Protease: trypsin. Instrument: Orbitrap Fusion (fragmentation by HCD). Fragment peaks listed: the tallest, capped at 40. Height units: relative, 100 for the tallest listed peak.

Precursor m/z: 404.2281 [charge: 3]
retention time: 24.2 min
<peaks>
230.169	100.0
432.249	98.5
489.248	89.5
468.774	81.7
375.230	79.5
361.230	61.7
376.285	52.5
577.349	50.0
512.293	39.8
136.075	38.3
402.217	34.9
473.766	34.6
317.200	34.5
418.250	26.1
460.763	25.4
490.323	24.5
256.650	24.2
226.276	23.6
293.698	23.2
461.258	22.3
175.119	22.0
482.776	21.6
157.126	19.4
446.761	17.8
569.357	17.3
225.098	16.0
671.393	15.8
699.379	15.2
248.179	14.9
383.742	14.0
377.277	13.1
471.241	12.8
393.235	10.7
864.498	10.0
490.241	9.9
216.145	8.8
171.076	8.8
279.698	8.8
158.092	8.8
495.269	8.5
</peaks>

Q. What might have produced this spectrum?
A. (tmt)-GDSPLHSIR 95%

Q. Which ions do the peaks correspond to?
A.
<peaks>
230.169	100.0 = intact tag
432.249	98.5 = n/a
489.248	89.5 = b3
468.774	81.7 = n/a
375.230	79.5 = y3
361.230	61.7 = n/a
376.285	52.5 = n/a
577.349	50.0 = n/a
512.293	39.8 = y4
136.075	38.3 = n/a
402.217	34.9 = b2
473.766	34.6 = n/a
317.200	34.5 = n/a
418.250	26.1 = n/a
460.763	25.4 = n/a
490.323	24.5 = n/a
256.650	24.2 = y4^2
226.276	23.6 = n/a
293.698	23.2 = n/a
461.258	22.3 = a3
175.119	22.0 = y1
482.776	21.6 = n/a
157.126	19.4 = n/a
446.761	17.8 = n/a
569.357	17.3 = n/a
225.098	16.0 = n/a
671.393	15.8 = a5
699.379	15.2 = b5
248.179	14.9 = n/a
383.742	14.0 = n/a
377.277	13.1 = n/a
471.241	12.8 = b3-H2O
393.235	10.7 = n/a
864.498	10.0 = n/a
490.241	9.9 = n/a
216.145	8.8 = n/a
171.076	8.8 = n/a
279.698	8.8 = n/a
158.092	8.8 = y1-NH3
495.269	8.5 = y4-NH3
</peaks>

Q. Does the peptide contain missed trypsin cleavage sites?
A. There are none.